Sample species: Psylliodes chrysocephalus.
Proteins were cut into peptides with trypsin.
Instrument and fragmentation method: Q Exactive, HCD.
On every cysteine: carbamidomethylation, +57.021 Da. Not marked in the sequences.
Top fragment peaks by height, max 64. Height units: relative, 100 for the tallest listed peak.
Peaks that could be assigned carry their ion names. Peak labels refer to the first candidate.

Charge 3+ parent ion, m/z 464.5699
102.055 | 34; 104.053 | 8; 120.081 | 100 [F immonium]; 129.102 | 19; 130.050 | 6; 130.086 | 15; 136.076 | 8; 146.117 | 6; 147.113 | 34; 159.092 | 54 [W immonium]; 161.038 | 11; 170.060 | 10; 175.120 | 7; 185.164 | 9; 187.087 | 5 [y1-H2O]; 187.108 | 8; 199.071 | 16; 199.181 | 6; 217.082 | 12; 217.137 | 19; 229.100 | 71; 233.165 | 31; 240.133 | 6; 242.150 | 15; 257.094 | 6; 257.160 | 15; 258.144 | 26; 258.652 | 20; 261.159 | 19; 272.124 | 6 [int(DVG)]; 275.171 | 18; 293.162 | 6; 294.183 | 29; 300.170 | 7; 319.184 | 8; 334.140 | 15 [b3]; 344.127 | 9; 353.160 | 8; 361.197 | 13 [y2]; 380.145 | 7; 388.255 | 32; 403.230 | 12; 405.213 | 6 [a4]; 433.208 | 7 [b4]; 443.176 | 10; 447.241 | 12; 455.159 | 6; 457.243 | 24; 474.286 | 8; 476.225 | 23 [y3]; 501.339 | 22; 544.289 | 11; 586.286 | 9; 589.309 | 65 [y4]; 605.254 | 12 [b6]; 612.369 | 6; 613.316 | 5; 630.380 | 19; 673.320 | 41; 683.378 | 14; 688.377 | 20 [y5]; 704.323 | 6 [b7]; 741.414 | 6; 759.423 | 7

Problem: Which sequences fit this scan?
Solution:
1. FADVGDVVIDRW, probability 0.99

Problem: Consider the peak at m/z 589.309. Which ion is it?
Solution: m/z 589.309 = y4; the last 4 residues (IDRW), charge 1+.

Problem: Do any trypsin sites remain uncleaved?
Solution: 1; cleavage was missed after R11.

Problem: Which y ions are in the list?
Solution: y2, y3, y4 and y5.

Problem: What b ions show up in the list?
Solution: b3, b4, b6 and b7.